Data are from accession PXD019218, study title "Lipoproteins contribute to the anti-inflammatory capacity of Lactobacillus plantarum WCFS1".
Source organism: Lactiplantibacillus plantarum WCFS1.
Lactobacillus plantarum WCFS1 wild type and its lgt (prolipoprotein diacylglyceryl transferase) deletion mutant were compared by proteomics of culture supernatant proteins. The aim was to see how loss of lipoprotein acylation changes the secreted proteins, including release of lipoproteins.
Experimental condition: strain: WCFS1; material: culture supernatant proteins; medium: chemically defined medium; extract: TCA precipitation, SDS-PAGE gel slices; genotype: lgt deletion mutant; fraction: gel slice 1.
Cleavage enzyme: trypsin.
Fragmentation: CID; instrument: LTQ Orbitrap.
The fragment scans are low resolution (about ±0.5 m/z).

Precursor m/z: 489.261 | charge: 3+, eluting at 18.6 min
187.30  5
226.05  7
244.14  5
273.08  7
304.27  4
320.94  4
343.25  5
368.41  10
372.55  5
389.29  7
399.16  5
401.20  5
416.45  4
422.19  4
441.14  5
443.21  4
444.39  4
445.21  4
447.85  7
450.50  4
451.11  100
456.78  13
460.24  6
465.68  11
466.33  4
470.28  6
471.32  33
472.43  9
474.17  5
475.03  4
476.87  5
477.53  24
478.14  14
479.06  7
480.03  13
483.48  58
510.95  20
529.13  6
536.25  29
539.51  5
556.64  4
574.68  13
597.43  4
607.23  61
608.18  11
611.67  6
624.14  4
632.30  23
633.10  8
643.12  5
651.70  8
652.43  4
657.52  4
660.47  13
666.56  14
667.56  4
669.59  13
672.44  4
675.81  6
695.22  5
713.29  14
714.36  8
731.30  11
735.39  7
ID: DSDKTLAKAFQNK
Probability correct: 0.99
Molecular formula: C63H104N18O22
Share of listed intensity explained: 56%
Backbone bonds with an ion: 8 of 12
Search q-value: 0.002
Protein: Oligopeptide ABC transporter, substrate binding protein (oppA, F9UN51)
Observed mass: 1464.761 Da
Stretches of unproven order: T5-A7, Q11-K13
Peak labels:
m/z 368.41: y6 2+
m/z 389.29: y3
m/z 451.11: y12 3+
m/z 456.78: b9-H2O 2+
m/z 465.68: b9 2+
m/z 483.48: p-H2O 3+
m/z 510.95: y9 2+
m/z 536.25: y4
m/z 574.68: y10 2+
m/z 607.23: y5
m/z 608.18: y5 isotope
m/z 632.30: y11 2+
m/z 660.47: b12 2+ or b6
m/z 713.29: b7-H2O
m/z 714.36: b7-H2O isotope
m/z 731.30: b7
m/z 735.39: y6